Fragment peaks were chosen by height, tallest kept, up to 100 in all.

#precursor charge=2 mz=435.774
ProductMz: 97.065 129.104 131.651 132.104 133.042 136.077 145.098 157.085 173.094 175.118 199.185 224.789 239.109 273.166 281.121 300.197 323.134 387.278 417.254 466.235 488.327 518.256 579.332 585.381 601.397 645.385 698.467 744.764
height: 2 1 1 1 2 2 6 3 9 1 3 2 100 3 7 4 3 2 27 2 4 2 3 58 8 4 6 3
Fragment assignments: 387.278 [y(3)+ +VLR], 488.327 [y(4)+ +T], 585.381 [y(5)+ +P], 698.467 [y(6)+ +L], 173.094 [b(2)+ +TA], 145.098 [a(2)+]
Likeliest peptide: TALPTVLR (99%)
Molecular formula: C39H71N11O11
Monoisotopic mass: 869.5335 Da
Matched intensity: 32%
Backbone bonds with an ion: 4 of 7
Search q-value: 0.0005
Protein: 5'-AMP-activated protein kinase subunit beta-1 (alc, Q8IGW5)
Location: 153-160
Organism: Drosophila melanogaster
Residues the ladder does not order: T1-A2, V6-R8

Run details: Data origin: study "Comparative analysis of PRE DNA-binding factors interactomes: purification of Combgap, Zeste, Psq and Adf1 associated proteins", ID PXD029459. Source organism: Drosophila melanogaster. The sample: strain: S2 cells; material: nuclear extract; extract: immunoprecipitation eluate. The digesting enzyme was trypsin. Spectra from Orbitrap Fusion Lumos.